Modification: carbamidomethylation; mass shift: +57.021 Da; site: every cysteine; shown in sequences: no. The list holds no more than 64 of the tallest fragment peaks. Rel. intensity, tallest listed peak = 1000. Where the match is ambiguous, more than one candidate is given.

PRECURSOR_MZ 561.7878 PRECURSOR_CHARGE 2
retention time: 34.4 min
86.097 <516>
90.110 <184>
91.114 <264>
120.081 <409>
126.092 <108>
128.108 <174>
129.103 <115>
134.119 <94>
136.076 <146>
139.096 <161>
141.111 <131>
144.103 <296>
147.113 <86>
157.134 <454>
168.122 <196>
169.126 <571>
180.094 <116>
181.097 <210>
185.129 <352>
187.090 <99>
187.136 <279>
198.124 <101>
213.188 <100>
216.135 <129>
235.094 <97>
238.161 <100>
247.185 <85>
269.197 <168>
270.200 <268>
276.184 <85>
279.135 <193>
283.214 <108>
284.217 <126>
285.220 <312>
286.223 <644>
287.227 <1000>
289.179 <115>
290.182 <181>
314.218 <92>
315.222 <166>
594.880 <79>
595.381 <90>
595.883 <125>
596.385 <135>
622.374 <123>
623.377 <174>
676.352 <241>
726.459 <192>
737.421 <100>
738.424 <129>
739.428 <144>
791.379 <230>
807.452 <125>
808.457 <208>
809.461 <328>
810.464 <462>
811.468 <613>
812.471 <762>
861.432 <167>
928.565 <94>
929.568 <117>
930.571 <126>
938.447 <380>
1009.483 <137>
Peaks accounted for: y1 +K 147.113 | y6 676.352 | y7 +D 791.379 | y8 +F 938.447 | y9 +A 1009.483 | b2 +LA 185.129 | y1-H2O 129.103 | a2 157.134 | imm L/I 86.097 | imm F 120.081
Best hit: LAFDGTLEEK (0.99)
Matched intensity: 20%
Bond coverage: 5 of 9
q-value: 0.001
Stretches of unproven order: G5-E9

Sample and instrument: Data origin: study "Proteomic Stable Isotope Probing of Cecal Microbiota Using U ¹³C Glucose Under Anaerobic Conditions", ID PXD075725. The sample: organism: mouse cecal microbiota; treatment: 100% U-13C glucose labelling; medium: deoxygenated M9 medium with 0.3 g/L sodium thioglycolate; setting: anaerobic incubation. Proteolysis was carried out with trypsin. The instrument in this experiment was Orbitrap Fusion Lumos; ions were fragmented by HCD.